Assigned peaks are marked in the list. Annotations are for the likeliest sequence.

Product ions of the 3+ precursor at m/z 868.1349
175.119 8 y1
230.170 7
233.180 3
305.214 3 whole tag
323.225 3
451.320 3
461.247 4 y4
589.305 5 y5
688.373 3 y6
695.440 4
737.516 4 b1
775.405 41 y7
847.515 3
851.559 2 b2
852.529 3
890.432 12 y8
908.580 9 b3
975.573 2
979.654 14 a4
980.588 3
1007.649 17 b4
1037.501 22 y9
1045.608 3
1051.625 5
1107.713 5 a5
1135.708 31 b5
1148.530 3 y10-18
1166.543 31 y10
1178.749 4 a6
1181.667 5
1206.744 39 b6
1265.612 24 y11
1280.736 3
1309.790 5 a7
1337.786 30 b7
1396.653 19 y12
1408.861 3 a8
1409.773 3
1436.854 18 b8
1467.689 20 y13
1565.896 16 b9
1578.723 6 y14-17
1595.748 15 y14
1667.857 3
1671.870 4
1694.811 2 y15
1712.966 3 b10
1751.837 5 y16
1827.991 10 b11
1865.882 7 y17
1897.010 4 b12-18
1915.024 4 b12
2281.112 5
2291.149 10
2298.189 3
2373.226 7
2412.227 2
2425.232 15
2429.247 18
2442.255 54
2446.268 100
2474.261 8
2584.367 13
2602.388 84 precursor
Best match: (+304.21)-K(+304.21)NGVQAMVEFDSVQSAQR - 0.99
Calculated mass: 2601.3830 Da | Mass error: -0.1 ppm | Intensity explained: 65% | Cleavages seen: 15 of 17 | Protein: Heterogeneous nuclear ribonucleoprotein L (Hnrnpl, F1LQ48) | Measured neutral mass: 2601.383 Da

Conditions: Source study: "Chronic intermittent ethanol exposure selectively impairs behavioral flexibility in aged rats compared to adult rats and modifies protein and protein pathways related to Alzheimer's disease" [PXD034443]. The analysed material came from Rattus norvegicus. Experimental condition: material: hippocampus; time: young adult (8 weeks old at start); tmt mix: ethanol gavage and water gavage rats; fraction: 7. Proteins were proteolysed with trypsin. Acquisition was done on Q Exactive HF.